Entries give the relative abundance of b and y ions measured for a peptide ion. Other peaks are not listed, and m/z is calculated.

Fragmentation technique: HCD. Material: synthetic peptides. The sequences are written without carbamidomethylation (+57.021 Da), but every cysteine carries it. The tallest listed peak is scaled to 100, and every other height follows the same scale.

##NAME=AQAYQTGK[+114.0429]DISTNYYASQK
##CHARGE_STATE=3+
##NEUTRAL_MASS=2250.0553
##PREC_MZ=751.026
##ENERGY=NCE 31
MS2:
136.074 | 20 "immonium Y"
147.113 | 14 "y1+"
200.103 | 100 "b2+"
271.140 | 59 "b3+"
275.171 | 11 "y2+"
362.203 | 31 "y3+"
380.187 | 3 "y6++"
433.241 | 33 "y4+"
434.203 | 5 "b4+"
531.249 | 4 "y9++"
596.304 | 34 "y5+"
663.310 | 5 "b6+"
759.367 | 27 "y6+"
766.373 | 6 "y12++"
794.884 | 8 "y13++"
828.387 | 5 "b14++"
845.408 | 18 "y14++"
873.410 | 26 "y7+"
909.437 | 6 "y15++"
974.458 | 28 "y8+"
990.969 | 17 "y16++"
1026.487 | 21 "y17++"
1061.490 | 62 "y9+"
1077.496 | 7 "b9+"
1174.574 | 14 "y10+"
1289.601 | 20 "y11+"
1588.760 | 3 "y13+"
1689.808 | 4 "y14+"

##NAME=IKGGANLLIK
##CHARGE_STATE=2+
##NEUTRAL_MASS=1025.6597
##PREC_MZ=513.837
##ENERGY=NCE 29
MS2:
147.113 | 9 "y1+"
242.186 | 13 "b2+"
260.197 | 5 "y2+"
299.208 | 1 "b3+"
327.700 | 1 "b7++"
373.281 | 3 "y3+"
457.295 | 65 "y9++"
541.309 | 2 "b6+"
654.393 | 6 "b7+"
671.445 | 1 "y6+"
728.466 | 5 "y7+"
767.477 | 8 "b8+"
785.488 | 100 "y8+"
880.561 | 3 "b9+"
913.583 | 6 "y9+"

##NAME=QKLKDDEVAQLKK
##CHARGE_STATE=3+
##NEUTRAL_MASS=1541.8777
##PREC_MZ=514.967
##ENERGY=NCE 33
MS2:
147.113 | 42 "y1+"
249.674 | 2 "b4++"
257.161 | 2 "b2+"
258.679 | 2 "y4++"
275.208 | 23 "y2+"
294.197 | 18 "y5++"
343.732 | 12 "y6++"
370.245 | 5 "b3+"
388.292 | 21 "y3+"
408.253 | 4 "y7++"
429.222 | 3 "b7++"
465.766 | 6 "y8++"
478.756 | 2 "b8++"
498.340 | 10 "b4+"
514.275 | 7 "b9++"
516.350 | 26 "y4+"
523.280 | 7 "y9++"
587.388 | 100 "y5+"
634.846 | 2 "b11++"
643.869 | 26 "y11++"
686.456 | 30 "y6+"
698.893 | 6 "b12++"
707.917 | 11 "y12++"
815.499 | 10 "y7+"
857.436 | 3 "b7+"
930.525 | 4 "y8+"
956.505 | 1 "b8+"
1027.542 | 3 "b9+"
1045.552 | 9 "y9+"
1155.600 | 1 "b10+"

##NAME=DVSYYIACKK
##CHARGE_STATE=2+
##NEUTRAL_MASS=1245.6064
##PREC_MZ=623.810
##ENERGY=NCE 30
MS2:
147.113 | 7 "y1+"
215.103 | 56 "b2+"
275.208 | 9 "y2+"
302.135 | 31 "b3+"
391.715 | 11 "y6++"
435.238 | 21 "y3+"
465.198 | 5 "b4+"
473.247 | 20 "y7++"
506.276 | 46 "y4+"
516.763 | 84 "y8++"
566.297 | 11 "y9++"
619.360 | 56 "y5+"
628.261 | 6 "b5+"
741.345 | 1 "b6+"
782.423 | 89 "y6+"
945.486 | 40 "y7+"
1032.518 | 100 "y8+"